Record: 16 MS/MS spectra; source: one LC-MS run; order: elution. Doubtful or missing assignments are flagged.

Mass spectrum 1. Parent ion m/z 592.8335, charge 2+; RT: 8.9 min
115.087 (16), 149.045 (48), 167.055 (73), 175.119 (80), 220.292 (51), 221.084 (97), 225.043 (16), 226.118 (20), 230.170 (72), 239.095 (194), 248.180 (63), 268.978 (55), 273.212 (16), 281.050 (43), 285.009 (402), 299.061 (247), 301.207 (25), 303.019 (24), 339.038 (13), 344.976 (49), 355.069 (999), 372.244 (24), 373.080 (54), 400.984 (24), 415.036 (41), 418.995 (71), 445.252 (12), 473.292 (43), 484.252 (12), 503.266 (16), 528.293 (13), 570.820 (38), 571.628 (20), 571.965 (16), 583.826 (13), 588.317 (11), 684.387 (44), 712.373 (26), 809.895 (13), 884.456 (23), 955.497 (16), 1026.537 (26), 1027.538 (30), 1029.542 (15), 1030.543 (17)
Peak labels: 175.119 (y1 +R), 712.373 (y6), 884.456 (y8 +AT), 301.207 (b1 +[TMT6plex]-A), 372.244 (b2 +A), 473.292 (b3 +T), 684.387 (b5 +PN), 484.252 (y4-NH3), 273.212 (a1), 583.826 (parent-H2O++), 230.170 (cleaved tag)
ID: [TMT6plex]-AATPNPQTR - 0.65

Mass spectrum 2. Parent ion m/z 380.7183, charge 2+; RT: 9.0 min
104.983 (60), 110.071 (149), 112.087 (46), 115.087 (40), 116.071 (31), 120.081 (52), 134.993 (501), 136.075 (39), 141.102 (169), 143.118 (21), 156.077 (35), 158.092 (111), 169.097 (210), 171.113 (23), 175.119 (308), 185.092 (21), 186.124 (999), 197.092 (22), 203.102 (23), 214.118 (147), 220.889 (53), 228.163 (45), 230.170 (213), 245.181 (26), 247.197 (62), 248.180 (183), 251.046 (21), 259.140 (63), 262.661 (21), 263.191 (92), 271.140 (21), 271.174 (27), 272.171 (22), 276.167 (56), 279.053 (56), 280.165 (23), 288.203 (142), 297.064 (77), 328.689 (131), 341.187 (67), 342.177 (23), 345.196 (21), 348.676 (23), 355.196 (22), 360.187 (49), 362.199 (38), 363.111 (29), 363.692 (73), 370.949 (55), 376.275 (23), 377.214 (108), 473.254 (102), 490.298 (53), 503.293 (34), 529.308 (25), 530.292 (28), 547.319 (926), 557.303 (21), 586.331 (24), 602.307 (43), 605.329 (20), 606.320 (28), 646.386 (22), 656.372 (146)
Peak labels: 175.119 (y1 +R), 276.167 (y2 +T), 377.214 (y3 +T), 490.298 (y4 +L), 547.319 (y5 +G), 646.386 (y6 +V), 214.118 (b2 +NV), 271.140 (b3 +G), 158.092 (y1-NH3), 259.140 (y2-NH3), 360.187 (y3-NH3), 529.308 (y5-H2O), 530.292 (y5-NH3), 197.092 (b2-NH3), 186.124 (a2), 143.118 (internal GL-CO), 171.113 (internal GL), 185.092 (internal TT-H2O), 203.102 (internal TT), 112.087 (immonium R-NH3)
ID: NVGLTTR - 0.99
Modified residues: none | Theoretical neutral mass: 759.4239 Da | Order not fixed by the main ion series: none

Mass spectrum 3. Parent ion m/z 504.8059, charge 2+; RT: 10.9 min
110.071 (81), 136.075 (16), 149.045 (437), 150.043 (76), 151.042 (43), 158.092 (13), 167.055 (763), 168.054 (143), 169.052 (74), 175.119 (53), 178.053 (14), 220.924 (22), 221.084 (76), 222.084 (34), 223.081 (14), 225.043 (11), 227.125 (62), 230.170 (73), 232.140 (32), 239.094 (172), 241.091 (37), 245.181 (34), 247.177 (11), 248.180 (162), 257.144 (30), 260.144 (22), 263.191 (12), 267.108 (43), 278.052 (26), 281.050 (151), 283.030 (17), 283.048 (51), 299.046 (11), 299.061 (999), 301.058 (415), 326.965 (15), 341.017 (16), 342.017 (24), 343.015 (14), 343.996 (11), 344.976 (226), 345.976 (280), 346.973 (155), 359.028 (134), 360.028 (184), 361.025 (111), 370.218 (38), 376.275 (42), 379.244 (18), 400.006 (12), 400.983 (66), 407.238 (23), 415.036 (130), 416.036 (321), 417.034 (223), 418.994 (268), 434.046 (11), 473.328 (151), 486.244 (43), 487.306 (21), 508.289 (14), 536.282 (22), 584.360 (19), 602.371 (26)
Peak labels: 376.275 (y1 +K[TMT6plex]), 473.328 (y2 +P), 602.371 (y3 +E), 370.218 (y4++ +H), 407.238 (b4), 536.282 (b5 +E), 584.360 (y3-H2O), 379.244 (a4), 508.289 (a5), 110.071 (immonium H), 230.170 (cleaved tag)
ID: LGVHEPK[TMT6plex] - 0.65

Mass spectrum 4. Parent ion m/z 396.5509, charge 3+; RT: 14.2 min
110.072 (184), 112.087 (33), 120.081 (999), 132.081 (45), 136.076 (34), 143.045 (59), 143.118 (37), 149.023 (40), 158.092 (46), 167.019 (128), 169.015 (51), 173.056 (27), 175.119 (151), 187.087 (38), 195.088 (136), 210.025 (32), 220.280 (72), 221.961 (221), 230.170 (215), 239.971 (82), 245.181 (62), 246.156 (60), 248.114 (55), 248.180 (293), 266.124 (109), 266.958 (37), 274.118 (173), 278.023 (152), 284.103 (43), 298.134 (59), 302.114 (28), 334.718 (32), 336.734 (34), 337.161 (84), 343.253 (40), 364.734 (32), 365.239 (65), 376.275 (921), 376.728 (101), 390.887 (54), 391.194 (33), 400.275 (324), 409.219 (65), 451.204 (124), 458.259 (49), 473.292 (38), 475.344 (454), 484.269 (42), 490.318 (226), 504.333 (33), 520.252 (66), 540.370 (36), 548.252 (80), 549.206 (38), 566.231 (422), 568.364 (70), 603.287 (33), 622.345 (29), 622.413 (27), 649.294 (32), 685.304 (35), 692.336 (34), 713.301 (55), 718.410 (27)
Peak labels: 376.275 (y1 +K[TMT6plex]), 475.344 (y2 +V), 622.413 (y3 +F), 195.088 (b2 +HG), 266.124 (b3 +A), 337.161 (b4 +A), 451.204 (b5 +N), 566.231 (b6 +D), 713.301 (b7 +F), 248.114 (b3-H2O), 549.206 (b6-NH3), 685.304 (a7), 110.072 (immonium H), 120.081 (immonium F), 230.170 (cleaved tag)
ID: HGAANDFVK[TMT6plex] - 0.99
Modified residues: a TMT 6/10/11-plex tag on K9 | Theoretical neutral mass: 1186.6298 Da | Protein's organism: Oceanidesulfovibrio marinus | Order not fixed by the main ion series: H1-G2

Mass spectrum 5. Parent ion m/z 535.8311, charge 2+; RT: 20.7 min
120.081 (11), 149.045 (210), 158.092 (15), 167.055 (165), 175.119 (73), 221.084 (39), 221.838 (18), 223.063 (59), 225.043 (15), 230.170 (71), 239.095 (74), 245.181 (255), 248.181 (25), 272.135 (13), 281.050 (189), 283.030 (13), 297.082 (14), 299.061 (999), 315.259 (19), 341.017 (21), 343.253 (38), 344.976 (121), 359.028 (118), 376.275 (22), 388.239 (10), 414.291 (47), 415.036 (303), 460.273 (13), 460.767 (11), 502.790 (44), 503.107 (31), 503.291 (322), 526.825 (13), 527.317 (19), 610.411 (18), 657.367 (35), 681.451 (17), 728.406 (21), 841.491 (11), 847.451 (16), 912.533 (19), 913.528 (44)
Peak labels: 175.119 (y1 +R), 657.367 (y6), 728.406 (y7 +A), 343.253 (b1 +[TMT6plex]-L), 414.291 (b2 +A), 610.411 (b4 +PV), 681.451 (b5 +A), 158.092 (y1-NH3), 272.135 (y2-NH3), 315.259 (a1), 526.825 (parent-H2O++), 527.317 (parent-NH3++), 230.170 (cleaved tag)
ID: [TMT6plex]-LAPVATNR - 0.85
Modified residues: a TMT 6/10/11-plex tag on the N-terminus | Theoretical neutral mass: 1069.6447 Da | Cleavage: one end was not made by the enzyme | Order not fixed by the main ion series: P3-V4, T6-N7

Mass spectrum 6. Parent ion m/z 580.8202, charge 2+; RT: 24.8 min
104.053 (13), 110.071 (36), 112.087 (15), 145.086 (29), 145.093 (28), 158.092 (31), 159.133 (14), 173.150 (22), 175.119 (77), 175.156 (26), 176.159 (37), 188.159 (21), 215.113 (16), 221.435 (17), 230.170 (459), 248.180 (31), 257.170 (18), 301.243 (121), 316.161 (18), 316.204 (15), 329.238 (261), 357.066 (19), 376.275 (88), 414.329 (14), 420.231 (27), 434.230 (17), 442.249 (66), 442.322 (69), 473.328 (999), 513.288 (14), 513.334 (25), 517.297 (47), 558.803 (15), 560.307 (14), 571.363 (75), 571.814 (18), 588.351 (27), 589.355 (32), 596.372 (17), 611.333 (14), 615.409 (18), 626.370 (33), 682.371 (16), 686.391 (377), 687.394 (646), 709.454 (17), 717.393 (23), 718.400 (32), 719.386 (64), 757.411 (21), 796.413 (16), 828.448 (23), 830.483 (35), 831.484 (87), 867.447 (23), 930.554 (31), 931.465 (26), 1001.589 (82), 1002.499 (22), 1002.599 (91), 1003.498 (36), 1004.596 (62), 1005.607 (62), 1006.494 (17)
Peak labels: 175.119 (y1 +R), 719.386 (y7), 442.249 (b2 +[TMT6plex]-PD), 513.288 (b3 +A), 626.370 (b4 +I), 757.411 (b5 +M), 828.448 (b6 +A), 158.092 (y1-NH3), 215.113 (y2-NH3), 316.161 (y3-NH3), 571.814 (parent-H2O++), 104.053 (immonium M), 112.087 (immonium R-NH3), 230.170 (cleaved tag)
ID: [TMT6plex]-PDAIMATGR - 0.85
Modified residues: a TMT 6/10/11-plex tag on the N-terminus | Theoretical neutral mass: 1159.6222 Da | Order not fixed by the main ion series: P1-D2, T7-G8

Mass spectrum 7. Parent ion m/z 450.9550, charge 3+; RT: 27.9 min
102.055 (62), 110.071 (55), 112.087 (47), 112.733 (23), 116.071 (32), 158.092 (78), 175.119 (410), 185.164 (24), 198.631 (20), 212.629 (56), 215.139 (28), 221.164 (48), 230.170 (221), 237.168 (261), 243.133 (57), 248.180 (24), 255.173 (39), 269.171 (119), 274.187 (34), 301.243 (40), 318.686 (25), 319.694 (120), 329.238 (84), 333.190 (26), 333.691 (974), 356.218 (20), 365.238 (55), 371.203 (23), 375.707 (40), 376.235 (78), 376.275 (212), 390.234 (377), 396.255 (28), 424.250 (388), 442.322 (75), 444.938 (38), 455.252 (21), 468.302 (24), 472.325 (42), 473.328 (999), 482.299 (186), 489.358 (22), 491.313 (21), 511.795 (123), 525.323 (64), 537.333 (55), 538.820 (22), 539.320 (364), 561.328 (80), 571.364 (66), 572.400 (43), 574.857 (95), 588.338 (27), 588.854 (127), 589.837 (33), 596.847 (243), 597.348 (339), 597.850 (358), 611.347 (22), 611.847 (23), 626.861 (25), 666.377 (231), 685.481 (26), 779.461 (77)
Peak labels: 376.275 (y1 +K[TMT6plex]), 473.328 (y2 +P), 237.168 (y2++), 572.400 (y3 +V), 685.481 (y4 +L), 424.250 (b2 +[TMT6plex]-GH), 212.629 (b2++), 537.333 (b3 +I), 269.171 (b3++), 666.377 (b4 +E), 333.691 (b4++), 779.461 (b5 +L), 390.234 (b5++), 396.255 (a2), 215.139 (internal IE-CO), 243.133 (internal IE), 356.218 (internal IEL), 102.055 (immonium E), 110.071 (immonium H), 230.170 (cleaved tag)
ID: [TMT6plex]-GHIELVPK[TMT6plex] - 0.98
Modified residues: a TMT 6/10/11-plex tag on the N-terminus and a TMT 6/10/11-plex tag on K8 | Theoretical neutral mass: 1349.8437 Da | Protein's organism: Oceanidesulfovibrio marinus | Order not fixed by the main ion series: G1-H2

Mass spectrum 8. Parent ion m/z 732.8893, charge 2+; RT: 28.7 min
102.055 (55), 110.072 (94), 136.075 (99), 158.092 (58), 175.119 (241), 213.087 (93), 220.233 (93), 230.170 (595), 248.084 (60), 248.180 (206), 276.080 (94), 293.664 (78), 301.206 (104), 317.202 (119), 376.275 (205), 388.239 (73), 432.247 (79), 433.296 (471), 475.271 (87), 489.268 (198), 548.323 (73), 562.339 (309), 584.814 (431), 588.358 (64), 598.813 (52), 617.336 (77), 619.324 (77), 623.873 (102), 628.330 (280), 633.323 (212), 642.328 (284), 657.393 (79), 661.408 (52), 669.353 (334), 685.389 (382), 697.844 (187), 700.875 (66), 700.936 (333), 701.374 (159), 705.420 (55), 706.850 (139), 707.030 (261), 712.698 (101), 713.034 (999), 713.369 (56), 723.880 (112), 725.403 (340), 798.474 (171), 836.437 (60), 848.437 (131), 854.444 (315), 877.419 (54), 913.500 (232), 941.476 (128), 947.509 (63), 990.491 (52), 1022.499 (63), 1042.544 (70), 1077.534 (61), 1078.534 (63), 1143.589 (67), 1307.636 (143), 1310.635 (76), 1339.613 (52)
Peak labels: 175.119 (y1 +R), 617.336 (y6), 877.419 (y8 +ME), 1077.534 (y10 +SI), 317.202 (b1 +[TMT6plex]-S), 388.239 (b2 +A), 475.271 (b3 +S), 588.358 (b4 +I), 848.437 (b6 +ME), 947.509 (b7 +V), 158.092 (y1-NH3), 723.880 (parent-H2O++), 102.055 (immonium E), 230.170 (cleaved tag), 1078.534 (y10 iso1)
ID: [TMT6plex]-SASIMEVASNAR - 0.85
Modified residues: a TMT 6/10/11-plex tag on the N-terminus | Theoretical neutral mass: 1463.7605 Da | Cleavage: one end was not made by the enzyme | Order not fixed by the main ion series: M5-E6, A8-A11

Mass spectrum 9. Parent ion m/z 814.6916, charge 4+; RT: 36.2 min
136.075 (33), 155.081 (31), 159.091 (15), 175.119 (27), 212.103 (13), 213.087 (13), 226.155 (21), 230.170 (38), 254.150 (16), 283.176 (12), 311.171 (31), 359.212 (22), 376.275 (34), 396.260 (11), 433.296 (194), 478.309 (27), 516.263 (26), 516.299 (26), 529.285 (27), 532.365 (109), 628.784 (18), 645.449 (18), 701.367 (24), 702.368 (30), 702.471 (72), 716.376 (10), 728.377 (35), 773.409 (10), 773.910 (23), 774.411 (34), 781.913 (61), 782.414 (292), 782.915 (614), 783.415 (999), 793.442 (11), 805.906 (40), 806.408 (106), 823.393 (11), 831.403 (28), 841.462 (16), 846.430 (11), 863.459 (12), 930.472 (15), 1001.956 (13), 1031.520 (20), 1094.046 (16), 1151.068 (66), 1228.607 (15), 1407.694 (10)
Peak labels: 376.275 (y1 +K[TMT6plex]), 433.296 (y2 +G), 532.365 (y3 +V), 645.449 (y4 +L), 702.471 (y5 +G), 478.309 (y8++ +PGV), 359.212 (b1 +[TMT6plex]-E), 702.368 (b5), 831.403 (b6 +E), 930.472 (b7 +V), 1031.520 (b8 +T), 1094.046 (b19++), 1151.068 (b20++ +N), 159.091 (immonium W), 230.170 (cleaved tag)
ID: [TMT6plex]-ETQGGEVTPSGW[Oxidation]RPGSTTLNPGVGLVGK[TMT6plex] - 0.20 or [TMT6plex]-ETQGGEVTPSGWRP[Oxidation]GSTTLNPGVGLVGK[TMT6plex] - 0.15

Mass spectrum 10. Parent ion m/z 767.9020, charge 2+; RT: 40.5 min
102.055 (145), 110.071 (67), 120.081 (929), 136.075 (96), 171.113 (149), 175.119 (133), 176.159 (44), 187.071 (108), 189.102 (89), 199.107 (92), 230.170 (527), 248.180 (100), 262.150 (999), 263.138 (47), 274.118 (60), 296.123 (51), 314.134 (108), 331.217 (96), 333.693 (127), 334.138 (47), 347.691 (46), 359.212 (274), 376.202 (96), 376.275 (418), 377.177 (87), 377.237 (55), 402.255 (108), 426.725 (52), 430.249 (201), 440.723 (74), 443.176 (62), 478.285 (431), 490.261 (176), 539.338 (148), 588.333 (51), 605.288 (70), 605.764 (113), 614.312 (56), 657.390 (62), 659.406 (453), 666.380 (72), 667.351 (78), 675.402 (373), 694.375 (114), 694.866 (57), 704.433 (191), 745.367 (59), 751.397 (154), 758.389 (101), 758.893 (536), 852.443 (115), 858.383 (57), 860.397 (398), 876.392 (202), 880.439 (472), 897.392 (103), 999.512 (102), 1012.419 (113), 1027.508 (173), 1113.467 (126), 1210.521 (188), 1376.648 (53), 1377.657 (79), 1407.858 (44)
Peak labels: 376.275 (y1 +K[TMT6plex]), 675.402 (y3 +PW[Oxidation]), 359.212 (b1 +[TMT6plex]-E), 430.249 (b2 +A), 745.367 (b4 +WE), 860.397 (b5 +D), 657.390 (y3-H2O), 331.217 (a1), 402.255 (a2), 588.333 (a3), 758.893 (parent-H2O++), 102.055 (immonium E), 230.170 (cleaved tag)
ID: [TMT6plex]-EAWEDPW[Oxidation]K[TMT6plex] - 0.30

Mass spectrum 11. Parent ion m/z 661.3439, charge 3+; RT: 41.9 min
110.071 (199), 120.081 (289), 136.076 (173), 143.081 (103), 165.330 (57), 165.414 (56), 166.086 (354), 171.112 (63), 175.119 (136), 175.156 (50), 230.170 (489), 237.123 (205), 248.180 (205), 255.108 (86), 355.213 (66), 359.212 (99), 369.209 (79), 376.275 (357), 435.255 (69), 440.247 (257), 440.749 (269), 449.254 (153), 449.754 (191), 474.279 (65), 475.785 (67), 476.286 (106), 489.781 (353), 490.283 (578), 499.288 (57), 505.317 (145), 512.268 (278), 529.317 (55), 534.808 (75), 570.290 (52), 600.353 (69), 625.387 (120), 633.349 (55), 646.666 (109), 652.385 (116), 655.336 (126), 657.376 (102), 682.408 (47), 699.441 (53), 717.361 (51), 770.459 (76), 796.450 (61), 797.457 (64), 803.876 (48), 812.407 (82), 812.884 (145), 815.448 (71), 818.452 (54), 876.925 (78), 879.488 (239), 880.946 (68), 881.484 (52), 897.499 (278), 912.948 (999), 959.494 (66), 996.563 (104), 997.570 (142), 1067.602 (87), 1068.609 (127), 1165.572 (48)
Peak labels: no ion series assigned
ID: no confident match

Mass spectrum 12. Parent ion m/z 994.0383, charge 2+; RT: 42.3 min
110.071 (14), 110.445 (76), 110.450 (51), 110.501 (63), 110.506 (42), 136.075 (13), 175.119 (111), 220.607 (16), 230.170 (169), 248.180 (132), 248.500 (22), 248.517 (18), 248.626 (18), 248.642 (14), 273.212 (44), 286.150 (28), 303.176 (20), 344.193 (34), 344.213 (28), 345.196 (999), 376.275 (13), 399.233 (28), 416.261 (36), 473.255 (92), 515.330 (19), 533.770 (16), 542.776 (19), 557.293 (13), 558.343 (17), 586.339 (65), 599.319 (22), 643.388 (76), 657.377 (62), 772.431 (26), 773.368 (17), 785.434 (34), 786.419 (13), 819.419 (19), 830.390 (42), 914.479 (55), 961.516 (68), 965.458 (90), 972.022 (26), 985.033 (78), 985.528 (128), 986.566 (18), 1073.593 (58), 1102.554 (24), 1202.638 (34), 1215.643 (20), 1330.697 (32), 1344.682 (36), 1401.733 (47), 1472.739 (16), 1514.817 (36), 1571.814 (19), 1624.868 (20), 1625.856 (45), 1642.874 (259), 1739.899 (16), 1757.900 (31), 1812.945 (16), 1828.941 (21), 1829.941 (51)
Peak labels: 175.119 (y1 +R), 303.176 (y2 +Q), 416.261 (y3 +L), 515.330 (y4 +V), 643.388 (y5 +Q), 772.431 (y6 +E), 986.566 (y8 +TI), 1073.593 (y9 +S), 1202.638 (y10 +E), 1330.697 (y11 +Q), 1401.733 (y12 +A), 1514.817 (y13 +L), 1642.874 (y14 +Q), 345.196 (b1 +[TMT6plex]-N[Deamidated]), 473.255 (b2 +Q), 586.339 (b3 +L), 657.377 (b4 +A), 785.434 (b5 +Q), 914.479 (b6 +E), 1102.554 (b8 +ST), 1215.643 (b9 +I), 1344.682 (b10 +E), 1472.739 (b11 +Q), 1571.814 (b12 +V), 1812.945 (b14 +LQ), 286.150 (y2-NH3), 399.233 (y3-NH3), 1624.868 (y14-H2O), 1625.856 (y14-NH3), 558.343 (a3), 985.033 (parent-H2O++), 985.528 (parent-NH3++), 230.170 (cleaved tag)
ID: [TMT6plex]-N[Deamidated]QLAQESTIEQVLQR - 0.99
Modified residues: a TMT 6/10/11-plex tag on the N-terminus and deamidation on N1 | Theoretical neutral mass: 1986.0585 Da | Protein's organism: Oceanidesulfovibrio marinus | Order not fixed by the main ion series: none

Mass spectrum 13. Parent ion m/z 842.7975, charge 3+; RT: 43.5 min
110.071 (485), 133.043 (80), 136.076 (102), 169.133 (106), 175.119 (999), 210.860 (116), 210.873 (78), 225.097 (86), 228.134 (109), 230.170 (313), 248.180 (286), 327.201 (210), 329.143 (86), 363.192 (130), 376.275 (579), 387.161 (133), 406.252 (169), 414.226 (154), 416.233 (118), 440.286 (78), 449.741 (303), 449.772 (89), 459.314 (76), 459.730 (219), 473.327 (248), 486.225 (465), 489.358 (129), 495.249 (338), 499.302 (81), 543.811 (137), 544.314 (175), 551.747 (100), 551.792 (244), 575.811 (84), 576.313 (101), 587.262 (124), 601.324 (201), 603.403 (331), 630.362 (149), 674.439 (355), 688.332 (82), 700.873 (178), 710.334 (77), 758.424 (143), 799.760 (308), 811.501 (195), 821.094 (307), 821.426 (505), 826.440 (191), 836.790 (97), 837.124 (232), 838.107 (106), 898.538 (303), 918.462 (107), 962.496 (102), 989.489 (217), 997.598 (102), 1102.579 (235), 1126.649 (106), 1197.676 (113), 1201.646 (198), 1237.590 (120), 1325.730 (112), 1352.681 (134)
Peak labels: 376.275 (y1 +K[TMT6plex]), 489.358 (y2 +I), 603.403 (y3 +N), 674.439 (y4 +A), 811.501 (y5 +H), 406.252 (y5++), 898.538 (y6 +S), 449.772 (y6++), 997.598 (y7 +V), 499.302 (y7++), 1126.649 (y8 +E), 1197.676 (y9 +A), 1325.730 (y10 +Q), 416.233 (b2 +[TMT6plex]-AD), 630.362 (b4 +TL), 758.424 (b5 +Q), 918.462 (b6 +C[Carbamidomethyl]), 989.489 (b7 +A), 1102.579 (b8 +L), 1201.646 (b9 +V), 962.496 (b16++), 836.790 (parent-H2O+++), 837.124 (parent-NH3+++), 329.143 (internal QAE), 110.071 (immonium H), 133.043 (immonium C(cam)), 230.170 (cleaved tag)
ID: [TMT6plex]-ADTLQC[Carbamidomethyl]ALVQAEVSHANIK[TMT6plex] - 0.99
Modified residues: a TMT 6/10/11-plex tag on the N-terminus, carbamidomethylation on C6 and a TMT 6/10/11-plex tag on K19 | Theoretical neutral mass: 2525.3678 Da | Cleavage: one end was not made by the enzyme | Order not fixed by the main ion series: A1-D2, T3-L4

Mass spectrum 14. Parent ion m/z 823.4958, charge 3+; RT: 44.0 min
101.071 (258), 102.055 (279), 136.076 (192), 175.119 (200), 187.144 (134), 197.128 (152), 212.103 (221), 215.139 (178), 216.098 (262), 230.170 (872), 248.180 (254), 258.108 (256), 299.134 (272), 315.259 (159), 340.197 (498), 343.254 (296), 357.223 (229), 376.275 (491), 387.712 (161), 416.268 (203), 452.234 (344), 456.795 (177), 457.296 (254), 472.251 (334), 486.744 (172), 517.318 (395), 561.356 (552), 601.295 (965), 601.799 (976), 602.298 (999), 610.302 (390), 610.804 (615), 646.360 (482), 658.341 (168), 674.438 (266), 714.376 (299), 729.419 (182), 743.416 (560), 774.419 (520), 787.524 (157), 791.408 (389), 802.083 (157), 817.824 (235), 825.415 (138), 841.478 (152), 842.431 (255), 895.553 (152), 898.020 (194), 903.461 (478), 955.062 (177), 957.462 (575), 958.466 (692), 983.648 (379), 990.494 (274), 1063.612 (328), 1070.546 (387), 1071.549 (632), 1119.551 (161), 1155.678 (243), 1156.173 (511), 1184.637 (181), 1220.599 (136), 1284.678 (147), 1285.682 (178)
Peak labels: 376.275 (y1 +K[TMT6plex]), 561.356 (y3 +GQ), 674.438 (y4 +I), 787.524 (y5 +L), 983.648 (y7 +PV), 1063.612 (y17++), 343.254 (b1 +[TMT6plex]-I), 457.296 (b2 +N), 456.795 (b6++), 743.416 (b11++), 841.478 (b13++ +PV), 898.020 (b14++ +L), 895.553 (b6-NH3), 315.259 (a1), 817.824 (parent-NH3+++), 357.223 (internal VTR), 101.071 (immonium Q), 102.055 (immonium E), 136.076 (immonium Y), 230.170 (cleaved tag)
ID: [TMT6plex]-INVVTRPPSYEPVLIGQK[TMT6plex] - 0.90
Modified residues: a TMT 6/10/11-plex tag on the N-terminus and a TMT 6/10/11-plex tag on K18 | Theoretical neutral mass: 2467.4568 Da | Cleavage: one end was not made by the enzyme | Order not fixed by the main ion series: V3-R6, P7-E11, P12-V13, G16-Q17

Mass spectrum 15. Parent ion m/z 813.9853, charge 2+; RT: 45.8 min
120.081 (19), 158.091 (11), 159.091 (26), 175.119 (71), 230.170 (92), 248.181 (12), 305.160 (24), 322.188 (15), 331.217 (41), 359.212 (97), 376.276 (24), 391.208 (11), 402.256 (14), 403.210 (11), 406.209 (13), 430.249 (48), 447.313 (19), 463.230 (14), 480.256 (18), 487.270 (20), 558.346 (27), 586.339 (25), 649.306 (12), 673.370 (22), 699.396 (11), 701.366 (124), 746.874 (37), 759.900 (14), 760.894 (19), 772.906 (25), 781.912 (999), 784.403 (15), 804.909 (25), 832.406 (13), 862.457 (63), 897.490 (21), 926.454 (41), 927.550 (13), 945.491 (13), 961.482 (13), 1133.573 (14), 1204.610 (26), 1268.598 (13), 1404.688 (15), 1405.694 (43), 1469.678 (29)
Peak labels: 376.276 (y1 +K[TMT6plex]), 926.454 (b7), 120.081 (immonium F), 230.170 (cleaved tag)
ID: [TMT6plex]-SFGNAYGVLIK[TMT6plex] - 0.40

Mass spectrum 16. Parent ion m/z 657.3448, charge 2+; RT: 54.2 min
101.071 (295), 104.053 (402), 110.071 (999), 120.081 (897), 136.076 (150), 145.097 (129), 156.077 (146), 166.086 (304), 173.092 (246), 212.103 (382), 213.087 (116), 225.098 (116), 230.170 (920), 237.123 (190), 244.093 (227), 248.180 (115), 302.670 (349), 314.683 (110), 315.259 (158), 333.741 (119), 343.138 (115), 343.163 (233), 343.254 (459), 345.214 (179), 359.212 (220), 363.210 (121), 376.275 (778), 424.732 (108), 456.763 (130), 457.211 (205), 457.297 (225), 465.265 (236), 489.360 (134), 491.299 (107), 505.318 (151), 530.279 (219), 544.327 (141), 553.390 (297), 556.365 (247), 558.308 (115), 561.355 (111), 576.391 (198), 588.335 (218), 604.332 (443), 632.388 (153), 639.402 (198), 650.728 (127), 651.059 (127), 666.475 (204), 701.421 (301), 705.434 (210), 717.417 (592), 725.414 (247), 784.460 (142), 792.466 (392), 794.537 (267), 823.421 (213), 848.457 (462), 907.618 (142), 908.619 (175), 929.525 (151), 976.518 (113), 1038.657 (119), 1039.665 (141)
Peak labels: 166.086 (y1 +F), 237.123 (y2 +A), 343.254 (b1 +[TMT6plex]-I), 457.297 (b2 +N), 604.332 (b3 +M[Oxidation]), 717.417 (b4 +I), 848.457 (b5 +M), 976.518 (b6 +Q), 784.460 (b5-CH4SO), 315.259 (a1), 101.071 (immonium Q), 104.053 (immonium M), 120.081 (immonium F), 230.170 (cleaved tag)
ID: [TMT6plex]-INM[Oxidation]IMQTAF - 0.99
Modified residues: a TMT 6/10/11-plex tag on the N-terminus and oxidation on M3 | Theoretical neutral mass: 1312.6722 Da | Protein's organism: Oceanidesulfovibrio marinus | Cleavage: one end was not made by the enzyme | Order not fixed by the main ion series: none

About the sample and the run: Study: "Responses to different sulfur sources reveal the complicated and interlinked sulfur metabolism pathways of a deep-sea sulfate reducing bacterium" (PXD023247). Sample source (organism): Oceanidesulfovibrio marinus. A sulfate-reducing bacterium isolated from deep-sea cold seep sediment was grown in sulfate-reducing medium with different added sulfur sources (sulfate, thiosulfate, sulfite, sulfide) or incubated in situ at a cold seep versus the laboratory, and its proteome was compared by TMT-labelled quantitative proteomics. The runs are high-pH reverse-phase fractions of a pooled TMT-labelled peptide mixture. Cells lysed by sonication in 8 M urea; reduced, alkylated, trypsin digested; TMT labelled, pooled; high-pH reverse-phase fractionation; nanoLC-MS/MS on Q Exactive Plus, NSI positive mode, data-dependent acquisition. Sample details: run type: fraction series; strain: CS1; material: cells. For digestion, trypsin was used. Spectra from Q Exactive Plus, fragmentation method HCD.